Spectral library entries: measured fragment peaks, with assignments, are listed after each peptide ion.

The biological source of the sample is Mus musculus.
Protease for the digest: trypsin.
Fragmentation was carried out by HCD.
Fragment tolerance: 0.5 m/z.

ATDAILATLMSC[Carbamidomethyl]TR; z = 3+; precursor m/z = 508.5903
654.3 : 1000 [y5]
523.2 : 677 [y4]
491.2 : 349
655.3 : 337 [y5 isotope]
767.3 : 317 [y6]
472.2 : 243 [b5]
173.0 : 226 [b2]
480.1 : 189
739.3 : 183
490.3 : 180
120.1 : 179
187.2 : 176
656.4 : 168
524.2 : 162 [y4 isotope]
300.1 : 155
868.3 : 153 [y7]
462.2 : 152
585.3 : 151 [b6]
436.3 : 148
644.3 : 147
409.1 : 146
653.1 : 142
437.2 : 142
145.1 : 139 [a2]
454.3 : 126 [b5-H2O]
175.1 : 126 [y1]
185.2 : 124
444.1 : 123
147.1 : 121
201.2 : 120
380.2 : 118
359.1 : 113 [b4]
921.3 : 113
492.2 : 110
326.2 : 107
473.1 : 107
484.0 : 107
567.3 : 106 [b6-H2O]
768.3 : 105 [y6 isotope]
288.2 : 103 [b3]
499.5 : 103
401.1 : 103
555.2 : 96
261.3 : 95
573.2 : 95
342.1 : 95
227.2 : 94
363.3 : 94
869.3 : 94 [y7 isotope]
361.2 : 93
438.2 : 92
525.1 : 91
517.8 : 91
328.9 : 90 [b7 2+]
939.4 : 90 [y8]
411.2 : 89
389.2 : 89
586.2 : 88
494.3 : 87
155.1 : 87 [b2-H2O]
245.1 : 87
413.2 : 86
419.2 : 84 [y3-NH3]
259.2 : 84 [y2-NH3]
427.2 : 84
482.1 : 83
415.0 : 83
474.1 : 83
327.7 : 82
435.3 : 82
757.4 : 82 [b8]
464.1 : 81
571.2 : 78
455.2 : 77
136.2 : 77
395.2 : 77
582.1 : 76
402.2 : 75
481.3 : 74
425.7 : 74 [y7-H2O 2+]
240.1 : 73
467.3 : 73
362.1 : 73
369.1 : 72
277.1 : 72
215.1 : 71
381.1 : 71
199.2 : 70
346.0 : 70
129.1 : 70
403.0 : 70
445.1 : 69
355.3 : 69
371.1 : 69
345.0 : 69
255.1 : 68
256.1 : 67
385.2 : 67
152.0 : 67
626.6 : 66
ID confidence: 99%

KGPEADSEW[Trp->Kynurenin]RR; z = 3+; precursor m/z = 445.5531
359.0 : 1000
603.8 : 913 [y10 2+]
341.1 : 782
604.5 : 712
575.6 : 507 [y9 2+]
440.0 : 484
369.5 : 438 [y5 2+]
429.1 : 354
360.0 : 320
342.0 : 267
129.2 : 216
149.1 : 215
384.1 : 197 [y9 3+ or a4]
462.4 : 173 [y7 2+]
430.1 : 153
527.0 : 127 [y8 2+]
261.3 : 109 [y3 2+]
595.1 : 89 [y10-H2O 2+ or y10-NH3 2+]
157.2 : 62
598.4 : 62 [b6]
175.2 : 61 [y1]
225.1 : 59
434.2 : 58
439.0 : 57
706.2 : 56
609.0 : 54
223.1 : 54
252.8 : 53
167.1 : 44
436.4 : 42
581.3 : 40
227.2 : 39
413.2 : 38
517.9 : 37
343.0 : 36
504.2 : 36
596.0 : 34
169.1 : 34 [b2-NH3]
127.2 : 31
325.0 : 31
566.5 : 31
470.2 : 31
155.1 : 30
147.2 : 29
110.1 : 28
906.4 : 28
284.1 : 28
567.2 : 27
355.1 : 27
150.1 : 26
720.4 : 25
130.2 : 24
368.8 : 24
835.3 : 24
599.3 : 23 [b6 isotope]
186.2 : 22 [b2]
589.5 : 22
376.1 : 22
314.2 : 22
577.2 : 22
737.4 : 22 [y5]
199.2 : 22
586.3 : 21
590.1 : 21
331.3 : 21 [y2]
396.6 : 20
582.4 : 20
426.7 : 20
363.0 : 20
617.8 : 20
362.0 : 19
141.2 : 19
433.2 : 19
558.3 : 18
427.4 : 18
168.2 : 18
540.6 : 18
600.3 : 18
367.3 : 18
298.2 : 18
707.3 : 18
557.5 : 17
185.2 : 17
431.0 : 17
276.2 : 17
364.0 : 16
340.2 : 16
365.1 : 16
244.2 : 16
580.3 : 15
279.1 : 15
112.2 : 15
347.4 : 15
505.3 : 14
541.4 : 14
412.2 : 14
136.1 : 14
414.0 : 14
615.3 : 14
629.3 : 14
ID confidence: 90%

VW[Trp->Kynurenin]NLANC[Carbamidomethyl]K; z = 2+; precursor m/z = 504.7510
719.3 : 1000 [y6]
492.2 : 594 [y4]
423.5 : 546
605.3 : 342 [y5]
720.3 : 339 [y6 isotope]
780.4 : 316
421.2 : 295 [y3]
129.2 : 288
781.4 : 272
290.2 : 267 [b2]
174.1 : 252
404.2 : 209 [b3]
307.2 : 190 [y2]
197.1 : 175
391.4 : 172
909.4 : 171 [y7]
495.6 : 167 [prec-H2O 2+]
702.3 : 143 [b6 or y6-NH3]
117.2 : 135
493.2 : 130 [y4 isotope]
879.4 : 126
892.4 : 125 [y7-NH3]
496.4 : 123
136.2 : 122
910.4 : 110 [y7 isotope]
429.2 : 109
147.2 : 104 [y1]
146.1 : 100
270.2 : 100
472.5 : 89
782.4 : 87
606.3 : 86 [y5 isotope]
880.4 : 86
874.4 : 85
228.2 : 84
338.2 : 83
431.3 : 83
273.1 : 79
120.1 : 70
415.2 : 70
175.2 : 68
684.4 : 68 [b6-H2O]
723.3 : 67
437.6 : 67
748.4 : 66
422.2 : 64 [y3 isotope]
601.3 : 64
891.4 : 63
692.3 : 62
130.2 : 61
405.2 : 61 [b3 isotope]
343.0 : 60
244.2 : 60
299.2 : 59
386.2 : 57 [b3-H2O]
703.4 : 57
408.2 : 55
489.3 : 53
227.2 : 52
475.2 : 51 [y4-NH3]
199.2 : 51
346.2 : 51
157.1 : 50
183.2 : 50
473.4 : 50
731.4 : 50
191.2 : 50
693.3 : 49
261.2 : 48
262.1 : 48
173.1 : 48
487.3 : 48
416.2 : 47
430.0 : 47
486.5 : 46
824.3 : 46
200.2 : 46
245.1 : 46
159.1 : 45
413.2 : 45
875.3 : 45
893.4 : 44 [y7-NH3 isotope]
226.2 : 44
383.2 : 44
580.3 : 44
449.3 : 44
591.3 : 43
300.1 : 43
417.1 : 42
418.3 : 42
201.2 : 42
301.1 : 42
360.2 : 42
163.1 : 41
369.2 : 41
588.3 : 41
488.0 : 39
799.4 : 39
845.4 : 38 [b7-NH3]
249.2 : 38
ID confidence: 90%

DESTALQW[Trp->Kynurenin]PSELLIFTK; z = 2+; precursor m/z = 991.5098
486.2 : 1000 [b5-H2O]
245.0 : 891 [b2]
395.2 : 796 [y3]
397.2 : 727
314.1 : 724 [b3-H2O]
415.2 : 688 [b4-H2O]
504.3 : 636 [b5]
540.3 : 634
617.2 : 632 [b6]
242.2 : 629
508.3 : 581 [y4]
147.1 : 530 [y1]
427.2 : 478
468.2 : 460
248.2 : 402 [y2]
487.1 : 397 [b5-H2O isotope]
653.3 : 381
621.4 : 371 [y5]
1047.5 : 328 [y9]
396.1 : 322
734.3 : 319 [y6]
187.1 : 317
217.2 : 305 [a2]
728.3 : 299 [b7-NH3]
371.1 : 290
745.3 : 288 [b7]
332.1 : 282 [b3]
509.2 : 266 [y4 isotope]
129.1 : 262 [y1-H2O]
599.2 : 262 [b6-H2O]
433.0 : 248 [b4]
843.4 : 246
469.1 : 244
313.2 : 242
373.2 : 240
319.2 : 236
611.3 : 233
541.3 : 230
1048.6 : 229 [y9 isotope]
730.3 : 226
416.1 : 225 [b4-H2O isotope]
512.3 : 223
171.1 : 220
581.2 : 214
458.3 : 211
399.2 : 209
173.2 : 208
401.2 : 206
589.3 : 204 [a6]
243.1 : 204
572.4 : 202
841.3 : 196
358.2 : 195
844.4 : 194
131.1 : 192
260.1 : 192
710.2 : 190
215.1 : 184
1237.6 : 181 [y10]
340.2 : 180
316.1 : 176
383.2 : 176
296.1 : 173
476.2 : 173 [a5]
185.1 : 173
300.2 : 172
622.3 : 171 [y5 isotope]
227.1 : 170 [b2-H2O]
201.2 : 162
612.3 : 162
600.3 : 162
442.2 : 162
618.3 : 161 [b6 isotope]
554.2 : 160
858.4 : 159
302.1 : 158
353.1 : 157
713.3 : 154
635.3 : 153
731.4 : 153
801.4 : 153
412.3 : 150
440.2 : 149
582.1 : 148
229.2 : 148
654.3 : 148
525.2 : 148
1366.8 : 147
729.3 : 147 [b7-NH3 isotope]
417.1 : 147
429.2 : 144
597.2 : 144
502.2 : 144
355.1 : 144
315.2 : 143
505.3 : 143 [b5 isotope]
301.1 : 142
483.2 : 141
522.2 : 138
1238.6 : 138 [y10 isotope]
ID confidence: 90%